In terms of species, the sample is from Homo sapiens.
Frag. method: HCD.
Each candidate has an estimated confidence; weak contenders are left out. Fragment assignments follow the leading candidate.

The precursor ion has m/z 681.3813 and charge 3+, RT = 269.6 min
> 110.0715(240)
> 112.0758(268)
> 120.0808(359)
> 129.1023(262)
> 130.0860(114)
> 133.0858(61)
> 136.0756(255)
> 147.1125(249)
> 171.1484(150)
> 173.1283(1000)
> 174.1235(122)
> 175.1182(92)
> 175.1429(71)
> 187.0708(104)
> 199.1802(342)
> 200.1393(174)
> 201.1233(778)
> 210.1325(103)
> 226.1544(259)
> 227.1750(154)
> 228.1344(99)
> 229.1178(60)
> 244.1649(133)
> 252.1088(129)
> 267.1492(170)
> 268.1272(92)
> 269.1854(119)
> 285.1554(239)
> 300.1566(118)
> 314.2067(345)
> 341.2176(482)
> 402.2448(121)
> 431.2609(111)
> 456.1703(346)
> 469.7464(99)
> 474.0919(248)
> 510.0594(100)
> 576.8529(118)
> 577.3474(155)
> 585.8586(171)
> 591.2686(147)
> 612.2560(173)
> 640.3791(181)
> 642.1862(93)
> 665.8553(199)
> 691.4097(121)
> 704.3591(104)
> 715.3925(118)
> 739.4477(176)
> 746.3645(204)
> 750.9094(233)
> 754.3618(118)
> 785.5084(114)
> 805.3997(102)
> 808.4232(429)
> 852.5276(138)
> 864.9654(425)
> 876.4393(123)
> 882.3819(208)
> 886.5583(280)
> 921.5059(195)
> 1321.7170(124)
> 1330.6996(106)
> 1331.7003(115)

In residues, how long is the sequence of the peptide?
A total of 19 residues.

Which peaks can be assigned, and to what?
147.1125 y1 +K
244.1649 y2 +P
341.2176 y3 +P
640.3791 y6 +GNK
739.4477 y7 +V
852.5276 y8 +I
1330.6996 y12
665.8553 y12++
715.3925 y13++ +V
750.9094 y14++ +A
808.4232 y15++ +D
864.9654 y16++ +L
921.5059 y17++ +I
201.1233 b2 +SL
314.2067 b3 +I
129.1023 y1-H2O
130.0860 y1-NH3
226.1544 y2-H2O
173.1283 a2
187.0708 int. DA
199.1802 int. LI-CO
227.1750 int. LI
229.1178 int. LD
300.1566 int. LDA
136.0756 imm(Y)
1331.7003 y12 M+1

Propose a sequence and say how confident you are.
{"SLILDAVSNNYIVGNKPPK": 0.99}

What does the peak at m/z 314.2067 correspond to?
Peak m/z 314.2067 -> b3: the first 3 residues (SLI), charge 1+.